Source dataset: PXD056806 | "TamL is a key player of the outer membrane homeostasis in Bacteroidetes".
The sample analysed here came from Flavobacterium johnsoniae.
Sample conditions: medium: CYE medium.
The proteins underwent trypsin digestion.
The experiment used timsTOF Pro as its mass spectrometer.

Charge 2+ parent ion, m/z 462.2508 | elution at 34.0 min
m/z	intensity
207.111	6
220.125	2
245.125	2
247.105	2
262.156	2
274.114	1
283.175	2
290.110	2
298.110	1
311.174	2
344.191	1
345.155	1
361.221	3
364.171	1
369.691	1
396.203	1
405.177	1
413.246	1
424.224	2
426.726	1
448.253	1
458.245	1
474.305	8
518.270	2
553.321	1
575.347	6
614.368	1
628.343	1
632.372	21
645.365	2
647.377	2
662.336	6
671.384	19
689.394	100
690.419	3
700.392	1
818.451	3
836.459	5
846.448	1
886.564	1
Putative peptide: SFGGTLVSR [0.99]
Modified residues: none | Molecular formula: C40H66N12O13 | Theoretical neutral mass: 922.4872 Da | Precursor error: -0.2 ppm | Explained intensity: 80% | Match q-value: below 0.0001 | Precursor neutral mass: 922.487 Da | Order not fixed by the main ion series: S8-R9
Explained peaks:
207.111 → a2
245.125 → y2-NH3
262.156 → y2
274.114 → b3-H2O
344.191 → y3-NH3
361.221 → y3
474.305 → y4
575.347 → y5
614.368 → y6-H2O
632.372 → y6
671.384 → y7-H2O
689.394 → y7
818.451 → y8-H2O
836.459 → y8